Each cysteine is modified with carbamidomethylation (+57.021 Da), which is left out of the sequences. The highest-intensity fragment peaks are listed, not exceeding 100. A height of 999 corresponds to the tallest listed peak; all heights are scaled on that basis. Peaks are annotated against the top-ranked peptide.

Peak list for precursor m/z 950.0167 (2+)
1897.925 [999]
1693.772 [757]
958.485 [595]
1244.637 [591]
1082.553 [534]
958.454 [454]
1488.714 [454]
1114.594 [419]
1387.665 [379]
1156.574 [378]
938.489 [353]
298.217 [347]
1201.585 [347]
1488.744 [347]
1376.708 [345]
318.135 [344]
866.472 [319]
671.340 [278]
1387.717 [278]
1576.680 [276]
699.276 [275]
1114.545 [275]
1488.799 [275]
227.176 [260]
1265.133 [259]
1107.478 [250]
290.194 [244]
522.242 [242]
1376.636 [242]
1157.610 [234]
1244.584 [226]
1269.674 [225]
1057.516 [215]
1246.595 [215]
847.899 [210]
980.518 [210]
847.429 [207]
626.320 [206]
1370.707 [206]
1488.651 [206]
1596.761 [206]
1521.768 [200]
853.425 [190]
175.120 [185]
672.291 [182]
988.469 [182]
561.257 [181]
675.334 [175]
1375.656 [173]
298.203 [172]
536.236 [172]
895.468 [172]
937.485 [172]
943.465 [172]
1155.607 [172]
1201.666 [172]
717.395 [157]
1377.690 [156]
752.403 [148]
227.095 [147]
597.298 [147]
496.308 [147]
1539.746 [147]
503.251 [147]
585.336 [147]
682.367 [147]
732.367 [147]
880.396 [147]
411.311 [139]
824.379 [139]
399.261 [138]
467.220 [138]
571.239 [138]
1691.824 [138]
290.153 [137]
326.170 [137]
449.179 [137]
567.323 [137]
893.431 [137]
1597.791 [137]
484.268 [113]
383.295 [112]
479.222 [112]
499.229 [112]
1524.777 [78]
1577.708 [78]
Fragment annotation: y6+ at 732.367; y8+ +PE at 958.485; y9+ +V at 1057.516; y10+ +G at 1114.545; y11+ +S at 1201.585; y12+ +W at 1387.665; y13+ +T at 1488.714; b2+ +LL at 227.176; b3+ +A at 298.217
Assignment: LLAITWSGVPEVDEEIK (prob. 90%)
Modified residues: none; Bond coverage: 9 of 16; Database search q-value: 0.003; Neutral mass: 1898.019 Da; Order taken from the database: P10-E11, V12-K17

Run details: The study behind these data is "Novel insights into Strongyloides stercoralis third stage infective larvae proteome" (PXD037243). The sample was sourced from Strongyloides stercoralis. The study characterises the proteome of Strongyloides stercoralis infective third-stage larvae (iL3) cultured from the stool of an infected person. Identified proteins were annotated by GO and InterPro terms and screened for low homology and predicted B-cell epitopes to propose serodiagnostic candidates. There is no comparison between conditions. The sample: material: infective third-stage larvae (iL3); time: 3 days agar plate culture; extract: RapiGest SF in TEAB lysate, tryptic digest. enzyme=trypsin. The peptides were measured on TripleTOF 5600.